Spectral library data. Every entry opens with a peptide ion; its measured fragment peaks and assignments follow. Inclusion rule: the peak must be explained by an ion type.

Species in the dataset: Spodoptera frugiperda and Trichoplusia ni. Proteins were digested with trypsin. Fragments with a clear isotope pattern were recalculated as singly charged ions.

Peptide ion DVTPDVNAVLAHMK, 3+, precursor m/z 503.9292
110.071	18	immonium H
129.102	5	y1-H2O+
130.086	3	y1-NH3+
147.113	6	y1+
171.113	6	internal AV
185.092	7	internal PD-CO
187.108	100	a2+
199.108	4	internal TP
201.123	2	internal VT
209.104	5	internal AH
213.087	27	internal PD
215.103	26	b2+
269.106	8	internal HM
278.153	10	y2+
285.156	4	internal VNA
296.124	3	internal TPD-H2O
312.155	10	internal PDV
314.134	10	internal TPD
316.150	5	b3+
322.187	10	internal LAH
340.144	4	internal AHM
385.208	3	a4+
400.183	2	internal DVNA
413.202	2	b4+
415.211	15	y3+
421.257	3	internal VLAH
426.195	5	internal PDVN
453.226	3	internal LAHM
486.249	13	y4+
497.236	6	internal PDVNA
510.215	2	b5-H2O+
599.333	19	y5+
698.402	8	y6+
769.437	7	y7+
883.479	11	y8+
982.551	5	y9+
1097.574	6	y10+
1177.606	1	y11-NH3+
P(correct): 99%

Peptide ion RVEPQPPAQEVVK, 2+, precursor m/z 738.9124
129.102	32	y1-H2O+
130.086	22	y1-NH3+
147.113	41	y1+
172.108	6	internal AQ-CO
200.103	7	internal AQ
226.118	5	internal PQ
228.169	5	y2-H2O+
246.181	28	y2+
258.108	8	internal QE
345.249	9	y3+
357.223	4	a3+
385.219	22	b3+
394.208	18	b7-NH3++
523.251	26	internal PPAQE
582.335	12	a5+
610.330	100	b5+
622.320	7	internal PPAQEV
707.385	15	b6+
770.440	4	y7+
804.434	4	b7+
847.474	7	a8+
867.492	18	y8+
875.472	24	b8+
1003.530	23	b9+
1104.582	13	a10+
1115.552	8	b10-NH3+
1132.573	92	b10+
1203.649	17	a11+
1231.641	29	b11+
1302.717	19	a12+
1330.711	14	b12+
P(correct): 99%

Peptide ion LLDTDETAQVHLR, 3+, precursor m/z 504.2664
110.072	16	immonium H
175.119	49	y1+
199.181	100	a2+
227.175	19	b2+
288.203	31	y2+
314.098	21	internal DTD-H2O
328.115	11	internal TDE-H2O
332.108	11	internal DTD
346.125	11	internal TDE
408.236	7	y3-NH3+
425.262	43	y3+
524.331	34	y4+
635.363	11	y5-NH3+
652.389	37	y5+
723.426	55	y6+
824.473	50	y7+
935.504	18	y8-H2O+
953.516	26	y8+
1068.544	26	y9+
P(correct): 99%

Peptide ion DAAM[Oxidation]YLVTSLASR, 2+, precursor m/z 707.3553
136.076	11	immonium Y
158.092	5	y1-NH3+
159.076	25	a2+
175.119	23	y1+
185.165	16	internal LV-CO
187.071	60	b2+
201.123	4	internal VT
213.160	14	internal LV
219.080	24	internal AM[Oxidation]
240.098	5	b3-H2O+
245.125	6	y2-NH3+
249.160	4	internal YL-CO
258.108	93	b3+
262.151	13	y2+
277.155	5	internal YL
283.111	17	internal M[Oxidation]Y-CO
290.117	7	internal AAM[Oxidation]
311.106	17	internal M[Oxidation]Y
316.161	7	y3-NH3+
333.188	14	y3+
341.145	4	b4-CH4SO+
382.143	13	internal AM[Oxidation]Y
405.143	35	b4+
424.188	14	internal M[Oxidation]YL
446.272	10	y4+
504.210	8	b5-CH4SO+
533.305	24	y5+
540.212	5	a5+
568.206	9	b5+
617.291	9	b6-CH4SO+
634.352	78	y6+
715.409	4	y7-H2O+
733.420	100	y7+
828.489	4	y8-H2O+
846.503	77	y8+
1009.567	81	y9+
1092.604	19	y10-CH4SO+
1163.639	4	y11-CH4SO+
P(correct): 99%

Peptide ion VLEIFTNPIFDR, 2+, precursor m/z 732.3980
120.081	35	immonium F
158.092	5	y1-NH3+
175.119	70	y1+
183.149	10	internal PI-CO
185.165	100	a2+
211.144	9	internal PI
213.160	92	b2+
215.139	25	internal LE-CO
216.097	3	internal TN
221.128	7	internal FT-CO
233.165	6	internal IF-CO
243.134	28	internal LE
249.123	6	internal FT
261.159	8	internal IF
290.145	5	y2+
342.202	50	b3+
345.156	3	internal FTN-H2O
356.216	10	internal LEI
363.165	2	internal FTN
372.193	10	y6-H2O++
420.188	5	y3-NH3+
437.214	6	y3+
473.242	7	internal PIFD
630.323	11	y5-NH3+
647.350	52	y5+
744.367	6	y6-NH3+
761.394	24	y6+
862.441	62	y7+
1009.510	99	y8+
1122.592	52	y9+
1233.628	10	y10-H2O+
1251.635	45	y10+
P(correct): 99%

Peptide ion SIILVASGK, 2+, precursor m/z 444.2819
129.102	16	y1-H2O+
130.086	7	y1-NH3+
147.113	15	y1+
173.093	2	y4-NH3++
173.128	100	a2+
183.113	4	b2-H2O+
186.123	3	y2-H2O+
201.123	32	b2+
204.134	10	y2+
284.197	3	internal LVA
291.166	23	y3+
314.207	6	b3+
326.243	5	internal ILV
344.194	4	y4-H2O+
362.203	23	y4+
461.272	22	y5+
574.355	18	y6+
687.439	18	y7+
P(correct): 99%